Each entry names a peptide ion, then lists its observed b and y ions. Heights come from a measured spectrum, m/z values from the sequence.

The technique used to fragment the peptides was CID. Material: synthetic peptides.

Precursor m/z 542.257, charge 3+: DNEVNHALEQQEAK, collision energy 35
218.150 | 6% "y2"; 230.077 | 20% "b2"; 302.158 | 4% "y5 2+"; 347.193 | 5% "y3"; 355.149 | 1% "b6 2+"; 359.120 | 19% "b3"; 366.680 | 6% "y6 2+"; 390.667 | 2% "b7 2+";
423.222 | 5% "y7 2+"; 447.209 | 17% "b8 2+"; 458.188 | 11% "b4"; 475.251 | 13% "y4"; 511.731 | 16% "b9 2+"; 527.270 | 10% "y9 2+"; 575.760 | 21% "b10 2+"; 584.291 | 100% "y10 2+";
603.310 | 28% "y5"; 633.826 | 76% "y11 2+"; 639.789 | 4% "b11 2+"; 698.347 | 95% "y12 2+"; 704.310 | 12% "b12 2+"; 709.290 | 1% "b6"; 732.352 | 49% "y6"; 739.829 | 7% "b13 2+";
755.368 | 1% "y13 2+"; 780.327 | 3% "b7"; 845.436 | 7% "y7"; 893.411 | 5% "b8"; 916.473 | 2% "y8"; 1022.454 | 2% "b9"

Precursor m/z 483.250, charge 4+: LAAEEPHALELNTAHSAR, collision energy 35
157.421 | 3% "y4 3+"; 185.128 | 5% "b2"; 466.745 | 1% "b9 2+"; 470.247 | 2% "y4"; 472.916 | 13% "y13 3+"; 514.251 | 1% "b5"; 515.930 | 2% "y14 3+"; 558.945 | 5% "y15 3+";
582.624 | 100% "y16 3+"; 591.815 | 1% "y11 2+"; 606.303 | 29% "y17 3+"; 708.871 | 4% "y13 2+"; 773.392 | 2% "y14 2+"

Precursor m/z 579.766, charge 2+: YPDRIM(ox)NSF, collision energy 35
166.086 | 3% "y1"; 253.118 | 17% "y2"; 261.123 | 8% "b2"; 367.161 | 10% "y3"; 376.150 | 10% "b3"; 396.689 | 9% "b6 2+"; 449.708 | 1% "y7 2+"; 453.711 | 20% "b7 2+";
497.227 | 96% "b8 2+"; 498.234 | 100% "y8 2+"; 514.197 | 14% "y4"; 532.251 | 15% "b4"; 627.281 | 5% "y5"; 645.336 | 29% "b5"; 783.382 | 11% "y6"; 792.371 | 56% "b6";
898.409 | 25% "y7"; 906.414 | 27% "b7"; 993.446 | 14% "b8"; 995.461 | 17% "y8"